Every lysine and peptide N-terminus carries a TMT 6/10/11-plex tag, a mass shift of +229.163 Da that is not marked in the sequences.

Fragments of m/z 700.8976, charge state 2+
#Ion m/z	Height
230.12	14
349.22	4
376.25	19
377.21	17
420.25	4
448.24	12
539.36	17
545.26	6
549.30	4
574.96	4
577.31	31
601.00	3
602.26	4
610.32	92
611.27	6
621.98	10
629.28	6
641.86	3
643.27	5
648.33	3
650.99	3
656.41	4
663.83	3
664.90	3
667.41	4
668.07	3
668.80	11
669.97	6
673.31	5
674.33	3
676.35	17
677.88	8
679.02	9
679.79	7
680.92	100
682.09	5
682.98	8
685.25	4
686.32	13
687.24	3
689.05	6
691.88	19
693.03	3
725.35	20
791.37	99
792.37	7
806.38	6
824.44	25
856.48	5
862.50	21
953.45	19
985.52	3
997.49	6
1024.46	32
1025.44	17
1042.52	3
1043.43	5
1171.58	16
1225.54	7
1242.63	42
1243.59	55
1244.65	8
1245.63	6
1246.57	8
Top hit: GEEGIFYK
Reliability: probable, 90%
Calculated monoisotopic mass: 1399.7753 Da; Error: +3.8 ppm; From protein: Putative Polycomb group protein ASXL2 (ASXL2, Q76L83); Neutral mass: 1399.781 Da
Identified fragments:
y1 376.25
y2 539.36
b3 545.26
b4 602.26
y3 686.32
y3 iso1 687.24
precursor-H2O(2+) 691.88
y5 856.48
b6 862.50
y6 985.52
a7 997.49

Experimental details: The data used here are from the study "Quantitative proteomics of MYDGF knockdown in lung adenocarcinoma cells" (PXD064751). In terms of species, the sample is from Homo sapiens. Digestion protease: trypsin. How were the spectra acquired? On Orbitrap Fusion Lumos, using CID. Low-resolution MS/MS; allow 0.5 m/z on fragment masses.